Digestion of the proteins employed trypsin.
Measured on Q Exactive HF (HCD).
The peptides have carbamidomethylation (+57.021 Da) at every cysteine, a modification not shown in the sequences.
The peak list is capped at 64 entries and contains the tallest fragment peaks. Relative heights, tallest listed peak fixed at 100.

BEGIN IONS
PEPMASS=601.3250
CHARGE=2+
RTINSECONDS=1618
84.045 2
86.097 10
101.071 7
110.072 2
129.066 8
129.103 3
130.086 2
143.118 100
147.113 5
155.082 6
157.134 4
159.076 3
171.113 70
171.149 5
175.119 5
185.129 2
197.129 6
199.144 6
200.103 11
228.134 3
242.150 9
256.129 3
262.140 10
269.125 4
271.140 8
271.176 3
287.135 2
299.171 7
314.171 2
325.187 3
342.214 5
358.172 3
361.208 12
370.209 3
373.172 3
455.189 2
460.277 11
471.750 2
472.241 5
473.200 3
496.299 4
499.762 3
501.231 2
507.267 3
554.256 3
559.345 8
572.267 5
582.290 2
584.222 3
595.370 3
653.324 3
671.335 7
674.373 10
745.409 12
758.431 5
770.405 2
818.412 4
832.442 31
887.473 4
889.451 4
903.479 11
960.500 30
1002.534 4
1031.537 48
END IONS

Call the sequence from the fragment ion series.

Precursor m/z 601.3250 at 2+ works out to 1200.635 Da neutral mass.

y series, read from the C-terminus, starting from water plus a proton (19.018):
y1 147.113: +128.095 = K
y2 262.140: +115.027 = D
y3 361.208: +99.068 = V
y4 460.277: +99.069 = V
y5 559.345: +99.068 = V
y6 674.373: +115.028 = D
y7 745.409: +71.036 = A
y8 832.442: +87.033 = S
y9 903.479: +71.037 = A
y10 960.500: +57.021 = G
y11 1031.537: +71.037 = A
Intact peptide (MH+) less the final y ion: 170.11 = a gap, perhaps A + V, or G + L/I

b ladder, starting at 1.007 for a proton, read from the N-terminus:
b2 171.113: +170.106 = a gap, perhaps A + V, or G + L/I
b3 242.150: +71.037 = A
b4 299.171: +57.021 = G
b5 370.209: +71.038 = A

These singly charged ions give only part of the sequence: <gap 170.106>AGASADVVVDK.

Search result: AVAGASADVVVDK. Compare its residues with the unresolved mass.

The gap of 170.106 is AV, calculated 170.106.
Peptide mass: 1200.635 Da (calculated).

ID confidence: 0.99
Matched peaks: 101.071 int AG-CO, 129.066 int AG, 129.103 y1-H2O, 130.086 y1-NH3, 143.118 a2, 147.113 y1, 159.076 int AS, 171.113 b2, 171.149 int VV-CO, 199.144 int VV, 200.103 int AGA, 228.134 int VAG, 242.150 b3, 262.140 y2, 271.176 a4, 287.135 int AGAS, 299.171 b4, 314.171 int DVV, 342.214 a5, 361.208 y3, 370.209 b5, 373.172 int SADV, 460.277 y4, 471.750 y10-H2O^2, 472.241 y10-NH3^2, 507.267 y11-H2O^2, 559.345 y5, 674.373 y6, 745.409 y7, 832.442 y8, 903.479 y9, 960.500 y10, 1031.537 y11